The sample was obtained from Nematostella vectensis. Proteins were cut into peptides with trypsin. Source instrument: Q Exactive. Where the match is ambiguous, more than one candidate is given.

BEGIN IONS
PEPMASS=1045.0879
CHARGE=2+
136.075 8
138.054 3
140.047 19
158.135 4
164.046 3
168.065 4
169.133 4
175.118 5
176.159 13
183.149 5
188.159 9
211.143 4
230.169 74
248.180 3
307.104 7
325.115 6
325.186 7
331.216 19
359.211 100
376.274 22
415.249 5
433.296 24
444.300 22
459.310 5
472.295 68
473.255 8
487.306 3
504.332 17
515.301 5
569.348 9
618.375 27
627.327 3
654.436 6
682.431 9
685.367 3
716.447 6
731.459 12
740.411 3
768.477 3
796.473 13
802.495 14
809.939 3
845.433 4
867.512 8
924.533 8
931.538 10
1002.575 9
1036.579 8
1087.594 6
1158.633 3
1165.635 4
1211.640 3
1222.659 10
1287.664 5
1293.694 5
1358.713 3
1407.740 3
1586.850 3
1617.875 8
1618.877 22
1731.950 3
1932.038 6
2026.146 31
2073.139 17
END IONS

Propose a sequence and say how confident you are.
(+229.16)-ELPLNAGYAEAINAGK(+229.16)
Chance of being right: 99%

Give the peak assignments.
136.08 [Y immonium]; 183.15 [LP-CO internal]; 211.14 [LP internal]; 230.17 [cleaved tag]; 325.19 [PLN internal]; 331.22 [a1+]; 359.21 [b1+]; 376.27 [y1+]; 433.30 [y2+]; 444.30 [a2+]; 472.30 [b2+]; 487.31 [y3-NH3+]; 504.33 [y3+]; 569.35 [b3+]; 618.38 [y4+]; 654.44 [a4+]; 682.43 [b4+]; 731.46 [y5+]; 768.48 [a5+]; 796.47 [b5+]; 802.50 [y6+]; 867.51 [b6+]; 924.53 [b7+]; 931.54 [y7+]; 1002.58 [y8+]; 1036.58 [p-NH3++]; 1087.59 [b8+]; 1158.63 [b9+]; 1165.64 [y9+]; 1222.66 [y10+]; 1287.66 [b10+]; 1293.69 [y11+]; 1358.71 [b11+]; 1407.74 [y12+]; 1617.88 [y14+]

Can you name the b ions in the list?
b1, b2, b3, b4, b5, b6, b7, b8, b9, b10 and b11.

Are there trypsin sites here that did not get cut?
No missed sites.

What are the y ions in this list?
y1, y2, y3, y4, y5, y6, y7, y8, y9, y10, y11, y12 and y14.

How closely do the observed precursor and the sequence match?
We calculate m/z 1045.0883, so the error is -0.4 ppm.